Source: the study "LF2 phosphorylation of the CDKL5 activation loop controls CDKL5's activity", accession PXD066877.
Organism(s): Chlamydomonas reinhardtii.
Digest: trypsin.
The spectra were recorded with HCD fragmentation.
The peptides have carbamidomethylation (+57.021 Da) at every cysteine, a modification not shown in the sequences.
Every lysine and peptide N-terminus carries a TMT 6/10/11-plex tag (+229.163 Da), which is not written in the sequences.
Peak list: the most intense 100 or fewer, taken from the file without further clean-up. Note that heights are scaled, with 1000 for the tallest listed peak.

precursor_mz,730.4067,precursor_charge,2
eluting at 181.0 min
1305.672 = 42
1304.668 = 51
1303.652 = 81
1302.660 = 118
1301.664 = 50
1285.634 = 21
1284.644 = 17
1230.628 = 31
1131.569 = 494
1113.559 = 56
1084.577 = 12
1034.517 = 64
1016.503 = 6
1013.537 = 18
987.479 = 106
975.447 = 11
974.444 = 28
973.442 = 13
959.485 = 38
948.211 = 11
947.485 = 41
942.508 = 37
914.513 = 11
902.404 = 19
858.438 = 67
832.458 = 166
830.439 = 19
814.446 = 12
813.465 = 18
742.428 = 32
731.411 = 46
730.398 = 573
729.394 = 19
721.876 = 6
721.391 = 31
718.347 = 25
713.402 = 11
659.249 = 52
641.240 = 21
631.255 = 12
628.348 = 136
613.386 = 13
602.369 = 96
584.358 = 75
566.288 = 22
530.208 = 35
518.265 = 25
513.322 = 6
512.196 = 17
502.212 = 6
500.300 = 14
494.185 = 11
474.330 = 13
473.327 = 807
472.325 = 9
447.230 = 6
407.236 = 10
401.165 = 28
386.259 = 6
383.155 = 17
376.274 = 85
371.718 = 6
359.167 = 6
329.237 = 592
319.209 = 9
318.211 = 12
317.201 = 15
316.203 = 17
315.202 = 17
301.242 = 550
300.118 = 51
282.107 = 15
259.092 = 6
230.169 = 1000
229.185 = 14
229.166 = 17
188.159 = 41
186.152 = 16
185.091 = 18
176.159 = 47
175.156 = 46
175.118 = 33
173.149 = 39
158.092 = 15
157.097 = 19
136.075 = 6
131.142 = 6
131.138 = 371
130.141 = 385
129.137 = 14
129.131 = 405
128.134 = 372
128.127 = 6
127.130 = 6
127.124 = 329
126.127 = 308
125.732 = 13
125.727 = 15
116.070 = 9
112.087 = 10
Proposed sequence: VPSDTEEPK
Confidence: 99%
Modifications: only the fixed ones
Molecular formula: C58[13C]8H108N12[15N]2O22
Monoisotopic mass: 1458.7972 Da
Error: +1.1 ppm
Matched intensity: 85%
Protein: Uncharacterized protein (CHLRE_01g025400v5, A0A2K3E6E5)
Location: 608-616
Order not fixed by the main ion series: T5-E6
Fragment assignments:
  230.169 intact tag
  473.327 y2
  329.237 b1
  730.398 precursor++
  301.242 a1
  1131.569 y8
  129.131 reporter ion
  130.141 reporter ion
  128.134 reporter ion
  131.138 reporter ion
  127.124 reporter ion
  126.127 reporter ion
  832.458 y5
  628.348 b4
  987.479 b7
  602.369 y3
  376.274 y1
  584.358 y3-H2O
  858.438 b6
  1034.517 y7
  1113.559 y8-H2O
  659.249 internal-PSDTEE
  300.118 internal-PSD
  947.485 y6
  959.485 a7
  530.208 internal-PSDTE
  721.391 precursor-H2O++
  401.165 internal-PSDT
  566.288 y8++
  157.097 internal-PS-CO
  830.439 a6
  185.091 internal-PS
  282.107 internal-PSD-H2O
  129.137 reporter ion
  474.330 y2 iso1
  814.446 y5-H2O
  713.402 y4-H2O
  259.092 internal-EE
  131.142 reporter ion
  1016.503 y7-H2O
  513.322 b3
  127.130 reporter ion
  128.127 reporter ion